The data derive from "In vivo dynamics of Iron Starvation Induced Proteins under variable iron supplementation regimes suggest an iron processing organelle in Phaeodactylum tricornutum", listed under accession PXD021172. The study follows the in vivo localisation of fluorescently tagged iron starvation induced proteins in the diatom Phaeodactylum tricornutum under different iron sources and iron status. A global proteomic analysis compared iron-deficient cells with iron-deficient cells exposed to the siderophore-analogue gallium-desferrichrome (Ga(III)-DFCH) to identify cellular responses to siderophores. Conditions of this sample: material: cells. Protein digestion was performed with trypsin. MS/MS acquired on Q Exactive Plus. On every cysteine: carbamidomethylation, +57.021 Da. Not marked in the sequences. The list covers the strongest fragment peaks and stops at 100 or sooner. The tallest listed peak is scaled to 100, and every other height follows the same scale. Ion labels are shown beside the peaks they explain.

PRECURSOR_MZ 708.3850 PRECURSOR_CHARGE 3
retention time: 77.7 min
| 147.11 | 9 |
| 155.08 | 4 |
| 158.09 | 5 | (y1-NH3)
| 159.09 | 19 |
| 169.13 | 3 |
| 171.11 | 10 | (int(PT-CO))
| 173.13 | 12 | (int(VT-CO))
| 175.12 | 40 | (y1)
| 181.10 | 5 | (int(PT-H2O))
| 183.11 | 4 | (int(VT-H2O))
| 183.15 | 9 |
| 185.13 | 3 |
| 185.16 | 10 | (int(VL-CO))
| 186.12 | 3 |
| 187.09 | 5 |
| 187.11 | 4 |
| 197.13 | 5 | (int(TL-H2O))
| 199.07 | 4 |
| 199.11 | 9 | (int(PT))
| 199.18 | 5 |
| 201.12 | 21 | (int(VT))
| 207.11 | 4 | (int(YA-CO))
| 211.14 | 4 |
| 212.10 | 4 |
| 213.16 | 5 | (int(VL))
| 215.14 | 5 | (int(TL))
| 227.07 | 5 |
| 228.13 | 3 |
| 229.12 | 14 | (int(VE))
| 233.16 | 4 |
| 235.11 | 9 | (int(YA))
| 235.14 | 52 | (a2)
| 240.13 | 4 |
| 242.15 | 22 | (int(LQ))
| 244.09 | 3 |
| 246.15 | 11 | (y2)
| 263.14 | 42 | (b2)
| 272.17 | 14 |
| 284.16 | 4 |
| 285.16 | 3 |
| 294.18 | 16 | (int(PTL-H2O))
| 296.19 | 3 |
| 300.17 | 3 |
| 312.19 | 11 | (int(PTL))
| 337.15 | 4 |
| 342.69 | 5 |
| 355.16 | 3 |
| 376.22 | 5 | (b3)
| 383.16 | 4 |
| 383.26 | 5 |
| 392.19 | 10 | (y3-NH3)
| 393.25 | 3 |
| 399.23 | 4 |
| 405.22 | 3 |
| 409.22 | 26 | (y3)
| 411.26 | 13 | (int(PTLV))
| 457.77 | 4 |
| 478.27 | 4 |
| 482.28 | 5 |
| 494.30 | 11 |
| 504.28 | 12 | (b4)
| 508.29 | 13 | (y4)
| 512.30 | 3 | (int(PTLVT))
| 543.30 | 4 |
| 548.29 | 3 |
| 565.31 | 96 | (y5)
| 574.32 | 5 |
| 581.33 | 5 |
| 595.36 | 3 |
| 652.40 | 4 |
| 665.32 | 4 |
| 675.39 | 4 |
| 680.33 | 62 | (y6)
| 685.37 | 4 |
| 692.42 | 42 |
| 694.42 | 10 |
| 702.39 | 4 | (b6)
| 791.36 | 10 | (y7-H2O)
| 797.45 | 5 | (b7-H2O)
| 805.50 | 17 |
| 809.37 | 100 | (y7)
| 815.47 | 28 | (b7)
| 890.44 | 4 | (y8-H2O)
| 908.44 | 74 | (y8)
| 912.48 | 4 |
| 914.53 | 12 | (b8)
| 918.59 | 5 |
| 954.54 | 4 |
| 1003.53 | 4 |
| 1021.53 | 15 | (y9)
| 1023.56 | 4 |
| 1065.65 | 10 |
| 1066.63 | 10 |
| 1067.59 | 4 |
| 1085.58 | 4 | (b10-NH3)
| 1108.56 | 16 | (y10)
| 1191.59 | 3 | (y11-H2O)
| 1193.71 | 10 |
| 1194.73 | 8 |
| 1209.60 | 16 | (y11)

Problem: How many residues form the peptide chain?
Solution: A total of 19 residues.

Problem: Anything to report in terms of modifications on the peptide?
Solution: No reportable modification.

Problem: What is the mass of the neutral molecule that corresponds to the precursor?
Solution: 2122.133 Da, obtained as 3 × (m/z − 1.00728).

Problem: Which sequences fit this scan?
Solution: YVLQPTLVTSLVEDGVYAR
Estimated confidence: firm, 99%
Runners-up: -

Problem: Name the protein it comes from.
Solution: RCC1-like domain-containing protein (PTTT1_LOCUS22783, A0A8J9T5N1), residues 149 to 167.

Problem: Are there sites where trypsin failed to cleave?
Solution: Zero.

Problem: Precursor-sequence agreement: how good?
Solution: Theoretical m/z = 708.3843, thus error = +1.0 ppm.

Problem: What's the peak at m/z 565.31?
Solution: Peak at m/z 565.31, assigned y5: the last 5 residues (GVYAR), charge 1+.